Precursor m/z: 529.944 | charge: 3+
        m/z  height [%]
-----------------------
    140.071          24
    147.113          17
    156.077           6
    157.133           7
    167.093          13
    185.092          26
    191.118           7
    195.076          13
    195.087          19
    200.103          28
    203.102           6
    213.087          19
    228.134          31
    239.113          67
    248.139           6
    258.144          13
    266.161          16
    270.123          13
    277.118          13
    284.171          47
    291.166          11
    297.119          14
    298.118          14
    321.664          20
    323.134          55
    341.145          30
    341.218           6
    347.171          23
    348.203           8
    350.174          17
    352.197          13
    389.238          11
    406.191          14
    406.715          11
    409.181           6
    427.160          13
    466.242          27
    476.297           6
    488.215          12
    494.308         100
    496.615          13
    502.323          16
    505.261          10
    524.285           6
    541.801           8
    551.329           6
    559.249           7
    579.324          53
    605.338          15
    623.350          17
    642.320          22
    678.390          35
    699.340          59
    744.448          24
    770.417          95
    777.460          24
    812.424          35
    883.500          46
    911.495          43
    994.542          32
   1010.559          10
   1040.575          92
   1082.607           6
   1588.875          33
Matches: {"ETQFAQIFEPLHK": 0.99}
Elemental formula: C74H110N18O21
Calculated mass: 1586.8093 Da
Backbone bonds with an ion: 7 of 12
Protein match: Sister chromatid cohesion protein PDS5 homolog B (Pds5b, Q4VA53)
Protein's organism: Mus musculus
Observed mass: 1586.810 Da
Peak annotations: 147.113 y1+ +K, 284.171 y2+ +H, 494.308 y4+ +PL, 623.350 y5+ +E, 770.417 y6+ +F, 883.500 y7+ +I, 1082.607 y9+ +AQ, 541.801 y9++, 266.161 y2-H2O+, 476.297 y4-H2O+, 605.338 y5-H2O+, 994.542 y8-NH3+, 213.087 b2-H2O+, 341.145 b3-H2O+, 488.215 b4-H2O+, 559.249 b5-H2O+, 203.102 a2+, 347.171 internal-QFA, 348.203 internal-PLH

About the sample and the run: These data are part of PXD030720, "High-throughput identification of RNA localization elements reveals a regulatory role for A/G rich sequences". Species sampled: Mus musculus. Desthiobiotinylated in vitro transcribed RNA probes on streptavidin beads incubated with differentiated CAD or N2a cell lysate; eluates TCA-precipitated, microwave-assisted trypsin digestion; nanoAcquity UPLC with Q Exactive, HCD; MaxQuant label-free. Sample conditions: material: RNA pull-down eluate from differentiated neuronal cell lysate; extract: desthiobiotinylated RNA affinity purification. Proteolytic enzyme: trypsin. Acquired on Q Exactive HF. Peaks come from MaxQuant's processed lists, in which most multiply charged fragments are given as 1+.